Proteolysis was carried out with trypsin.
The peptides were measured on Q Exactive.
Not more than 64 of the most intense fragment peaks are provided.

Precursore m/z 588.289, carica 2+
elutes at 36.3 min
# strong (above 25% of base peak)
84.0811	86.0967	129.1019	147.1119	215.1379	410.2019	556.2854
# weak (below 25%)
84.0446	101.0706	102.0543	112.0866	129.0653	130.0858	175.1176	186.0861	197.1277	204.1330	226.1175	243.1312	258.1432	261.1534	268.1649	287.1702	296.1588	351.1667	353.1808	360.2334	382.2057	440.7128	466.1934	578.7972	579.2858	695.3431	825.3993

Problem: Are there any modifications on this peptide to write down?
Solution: Yes, as follows: cyclisation to pyroglutamate on the N-terminus and oxidation on M10.

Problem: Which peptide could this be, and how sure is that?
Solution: [Gln->pyro-Glu]-QALGGATKDM[Oxidation]GK [confident, 99%]

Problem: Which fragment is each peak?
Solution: 84.0446 [a1]; 84.0811 [imm(K-17)]; 86.0967 [imm(L/I)]; 101.0706 [imm(Q)]; 129.0653 [internal GA]; 129.1019 [y1-18]; 130.0858 [y1-17]; 147.1119 [y1]; 186.0861 [internal GGA]; 204.1330 [y2]; 268.1649 [a3]; 287.1702 [y3-64]; 296.1588 [b3]; 351.1667 [y3]; 353.1808 [b4]; 382.2057 [a5]; 410.2019 [b5]; 440.7128 [y9(2+)]; 466.1934 [y4]; 556.2854 [precursor-64(2+)]; 579.2858 [precursor-18(2+)]; 695.3431 [y6]; 825.3993 [b9]

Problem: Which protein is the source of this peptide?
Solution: Complexin-1 (Cplx1, P63041, Rattus norvegicus), residues 7 to 18; it is shared, with other genes numbering 2.

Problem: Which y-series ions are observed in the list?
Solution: y1, y2, y3, y4, y6 and y9.

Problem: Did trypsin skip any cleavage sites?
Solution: Missed cleavage count: 1; located after K8.

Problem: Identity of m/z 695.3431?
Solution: The signal at m/z 695.3431 corresponds to y6, namely the last 6 residues (TKDMGK), charge 1+.